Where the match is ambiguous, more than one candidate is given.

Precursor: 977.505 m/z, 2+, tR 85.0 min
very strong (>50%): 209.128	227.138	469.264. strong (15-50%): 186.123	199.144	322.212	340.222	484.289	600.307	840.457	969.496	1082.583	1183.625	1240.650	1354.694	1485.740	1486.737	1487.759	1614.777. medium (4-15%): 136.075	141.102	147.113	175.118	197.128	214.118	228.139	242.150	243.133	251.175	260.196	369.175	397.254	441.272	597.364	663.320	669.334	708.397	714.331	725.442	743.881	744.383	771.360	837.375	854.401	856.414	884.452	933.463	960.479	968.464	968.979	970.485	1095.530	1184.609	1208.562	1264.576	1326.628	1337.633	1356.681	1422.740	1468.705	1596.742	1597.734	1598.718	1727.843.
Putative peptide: [Delta:H(2)C(2)]-ISIEMNGTLEDQLSHLK
Assignment confidence: high
Alternative assignments: none found
Modifications: an acetaldehyde adduct on the N-terminus
Matched intensity: 74%
Bond coverage: 14 of 16
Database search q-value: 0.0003
Protein match: Alpha-actinin-4 (Actn4, P57780)
Location: 676-692
Species: Mus musculus
Annotated peaks:
147.113 y1
199.144 a2
209.128 b2-H2O
227.138 b2
228.139 b2 M+1
242.150 int. QL
243.133 int. IE
260.196 y2
322.212 b3-H2O
340.222 b3
397.254 y3
441.272 a4
469.264 b4
484.289 y4
597.364 y5
600.307 b5
669.334 y12-NH3++
708.397 y6-NH3
771.360 b7
840.457 y7
854.401 b8-H2O
968.464 b9-NH3
968.979 p-NH3++
969.496 y8
1082.583 y9
1183.625 y10
1240.650 y11
1354.694 y12
1468.705 y13-NH3
1485.740 y13
1486.737 y13 M+1
1597.734 y14-NH3
1614.777 y14
1727.843 y15

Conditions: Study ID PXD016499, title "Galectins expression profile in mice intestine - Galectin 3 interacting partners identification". The sample originates from Mus musculus. Sample conditions: strain: C57BL/6; material: jejunum enterocytes. Digestion protease: trypsin. The fragmentation method was HCD.